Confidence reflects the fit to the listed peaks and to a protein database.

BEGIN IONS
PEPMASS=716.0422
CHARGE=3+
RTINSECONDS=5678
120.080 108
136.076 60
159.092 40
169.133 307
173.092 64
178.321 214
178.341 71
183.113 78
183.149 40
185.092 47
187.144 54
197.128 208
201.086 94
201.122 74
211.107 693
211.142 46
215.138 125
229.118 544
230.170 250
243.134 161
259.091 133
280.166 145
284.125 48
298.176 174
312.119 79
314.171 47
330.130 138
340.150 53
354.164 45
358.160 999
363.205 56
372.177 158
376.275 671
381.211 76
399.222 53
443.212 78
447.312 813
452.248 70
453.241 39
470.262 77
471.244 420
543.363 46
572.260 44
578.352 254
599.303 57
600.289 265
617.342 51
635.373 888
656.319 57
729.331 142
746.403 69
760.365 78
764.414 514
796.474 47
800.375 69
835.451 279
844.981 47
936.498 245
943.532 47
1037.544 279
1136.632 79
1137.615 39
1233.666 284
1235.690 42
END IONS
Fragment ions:
m/z 376.275: y1 +K[TMT6plex]
m/z 447.312: y2 +A
m/z 578.352: y3 +M
m/z 635.373: y4 +G
m/z 764.414: y5 +E
m/z 835.451: y6 +A
m/z 936.498: y7 +T
m/z 1037.544: y8 +T
m/z 1233.666: y10 +PV
m/z 617.342: y10++
m/z 229.118: b2 +[Acetyl]-SV
m/z 358.160: b3 +E
m/z 471.244: b4 +L
m/z 600.289: b5 +E
m/z 729.331: b6 +E
m/z 800.375: b7 +A
m/z 746.403: y5-H2O
m/z 211.107: b2-H2O
m/z 340.150: b3-H2O
m/z 201.122: a2
m/z 169.133: int PV-CO
m/z 173.092: int TA
m/z 183.149: int LP-CO
m/z 197.128: int PV
m/z 201.086: int EA
m/z 211.142: int LP
m/z 215.138: int EL-CO
m/z 243.134: int EL
m/z 259.091: int EE
m/z 280.166: int PVT-H2O
m/z 298.176: int PVT
m/z 312.119: int EEA-H2O
m/z 314.171: int EAL
m/z 330.130: int EEA
m/z 354.164: int ELE-H2O
m/z 372.177: int ELE
m/z 399.222: int PVTT
m/z 443.212: int LEEA
m/z 470.262: int PVTTA
m/z 599.303: int PVTTAE
m/z 230.170: cleaved tag
Matches:
1. [Acetyl]-SVELEEALPVTTAEGMAK[TMT6plex], 0.99
PTMs: acetylation on the N-terminus and a TMT 6/10/11-plex tag on K18 | Formula: C90[13C]4H157N20[15N]O33S | Theoretical neutral mass: 2145.1078 Da | Error: -1.4 ppm | Matched intensity: 87% | Protein's organism: Homo sapiens

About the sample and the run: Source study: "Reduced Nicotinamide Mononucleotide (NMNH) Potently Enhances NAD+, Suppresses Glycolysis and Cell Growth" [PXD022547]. Sample origin: Homo sapiens. The sample: material: cultured cells. enzyme=trypsin. Acquisition details: instrument Orbitrap Fusion Lumos, fragmentation HCD.